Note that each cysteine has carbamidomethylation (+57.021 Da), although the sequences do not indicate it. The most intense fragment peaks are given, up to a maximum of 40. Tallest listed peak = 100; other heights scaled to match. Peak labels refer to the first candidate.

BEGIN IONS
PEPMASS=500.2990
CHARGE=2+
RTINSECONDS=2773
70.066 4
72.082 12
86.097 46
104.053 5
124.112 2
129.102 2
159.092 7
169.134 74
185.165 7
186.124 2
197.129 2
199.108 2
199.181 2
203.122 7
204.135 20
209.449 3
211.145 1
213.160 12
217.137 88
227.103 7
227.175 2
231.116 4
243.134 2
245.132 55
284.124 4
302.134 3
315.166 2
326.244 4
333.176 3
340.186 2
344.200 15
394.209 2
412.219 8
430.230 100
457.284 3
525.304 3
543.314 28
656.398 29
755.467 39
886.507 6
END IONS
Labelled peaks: 204.135 y2 +GK | 333.176 y3 +E | 430.230 y4 +P | 543.314 y5 +L | 656.398 y6 +L | 755.467 y7 +V | 886.507 y8 +M | 245.132 b2 +LM | 344.200 b3 +V | 457.284 b4 +L | 129.102 y1-H2O | 186.124 y2-H2O | 315.166 y3-H2O | 412.219 y4-H2O | 525.304 y5-H2O | 217.137 a2 | 185.165 internal VL-CO | 199.108 internal PE-CO | 199.181 internal LL-CO | 203.122 internal MV-CO | 211.145 internal LP | 213.160 internal VL | 227.103 internal PE | 227.175 internal LL | 231.116 internal MV | 284.124 internal PEG | 326.244 internal VLL | 340.186 internal LPE | 70.066 immonium P | 72.082 immonium V | 86.097 immonium L/I | 104.053 immonium M
Peptide: LMVLLPEGK, 0.99
Error: +0.0 ppm
Cleavages seen: 7 of 8
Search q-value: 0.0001
Observed mass: 998.583 Da

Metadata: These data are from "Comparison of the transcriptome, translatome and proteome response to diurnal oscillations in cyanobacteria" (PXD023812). The sample analysed here came from Synechocystis sp. PCC 6803 substr. GT-I. Experimental condition: strain: PCC 6803 substrain GT-I; material: cells; medium: BG-11; setting: turbidostat photobioreactor, artificial day-night light regime, 7% CO2. Proteins were digested with trypsin. Mass spectrometer Q Exactive HF, fragmentation HCD.